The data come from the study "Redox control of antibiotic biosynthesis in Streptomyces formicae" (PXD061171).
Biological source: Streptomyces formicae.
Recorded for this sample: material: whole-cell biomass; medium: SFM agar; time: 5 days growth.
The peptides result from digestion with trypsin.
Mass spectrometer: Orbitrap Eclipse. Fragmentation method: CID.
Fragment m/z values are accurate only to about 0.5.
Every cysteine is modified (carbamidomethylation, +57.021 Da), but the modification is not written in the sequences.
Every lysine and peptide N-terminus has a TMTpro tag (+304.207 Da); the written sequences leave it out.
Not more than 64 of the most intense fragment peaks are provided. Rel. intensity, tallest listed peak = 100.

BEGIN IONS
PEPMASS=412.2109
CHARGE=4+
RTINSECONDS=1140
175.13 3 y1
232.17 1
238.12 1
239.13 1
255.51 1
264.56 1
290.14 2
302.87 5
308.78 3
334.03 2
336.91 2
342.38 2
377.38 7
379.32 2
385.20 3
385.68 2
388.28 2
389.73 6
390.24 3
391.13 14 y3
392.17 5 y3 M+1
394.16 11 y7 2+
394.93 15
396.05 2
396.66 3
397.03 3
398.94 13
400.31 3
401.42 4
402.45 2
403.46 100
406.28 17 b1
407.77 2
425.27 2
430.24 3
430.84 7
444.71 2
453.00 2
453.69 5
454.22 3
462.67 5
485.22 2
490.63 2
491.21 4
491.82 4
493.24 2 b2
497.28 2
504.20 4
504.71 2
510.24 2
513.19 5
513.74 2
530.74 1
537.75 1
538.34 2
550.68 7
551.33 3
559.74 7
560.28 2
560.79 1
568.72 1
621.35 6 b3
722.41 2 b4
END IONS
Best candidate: TSQTHTTGHTDR - 0.99
Precursor mass error: +0.3 ppm
Explained intensity: 18%
Backbone bonds with an ion: 7 of 11
Taxon: Streptomyces formicae
Observed mass: 1644.814 Da